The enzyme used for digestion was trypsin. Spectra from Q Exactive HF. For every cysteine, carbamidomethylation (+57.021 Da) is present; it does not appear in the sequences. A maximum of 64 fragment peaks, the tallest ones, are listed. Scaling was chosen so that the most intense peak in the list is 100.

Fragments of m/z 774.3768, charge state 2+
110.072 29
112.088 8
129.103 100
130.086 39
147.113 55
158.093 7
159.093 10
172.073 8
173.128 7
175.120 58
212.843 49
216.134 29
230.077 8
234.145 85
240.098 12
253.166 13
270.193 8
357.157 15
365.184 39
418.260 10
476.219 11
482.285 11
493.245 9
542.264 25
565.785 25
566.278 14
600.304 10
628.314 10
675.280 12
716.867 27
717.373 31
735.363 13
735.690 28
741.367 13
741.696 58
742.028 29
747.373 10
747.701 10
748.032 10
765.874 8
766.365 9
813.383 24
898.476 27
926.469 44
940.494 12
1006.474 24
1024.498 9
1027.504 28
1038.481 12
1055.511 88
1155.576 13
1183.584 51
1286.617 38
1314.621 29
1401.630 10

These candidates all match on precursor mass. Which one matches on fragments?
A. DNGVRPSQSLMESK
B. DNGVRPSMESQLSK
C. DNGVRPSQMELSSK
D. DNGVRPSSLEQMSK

Option D. The matched b and y ions number 8 for A, 8 for B, 8 for C and 15 for D.

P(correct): 99%
Matched peaks: 112.088 (immonium R-NH3); 129.103 (y1-H2O); 130.086 (y1-NH3); 147.113 (y1); 172.073 (int. NG); 216.134 (y2-H2O); 230.077 (b2); 234.145 (y2); 365.184 (y3); 476.219 (y4-NH3); 493.245 (y4); 542.264 (b5); 716.867 (y13++); 717.373 (y13++ 13C); 735.363 (y6); 765.874 (parent-NH3++); 813.383 (b8); 898.476 (a9); 926.469 (b9); 1006.474 (y9); 1038.481 (b10-NH3); 1055.511 (b10); 1155.576 (a11); 1183.584 (b11); 1286.617 (a12); 1314.621 (b12); 1401.630 (b13)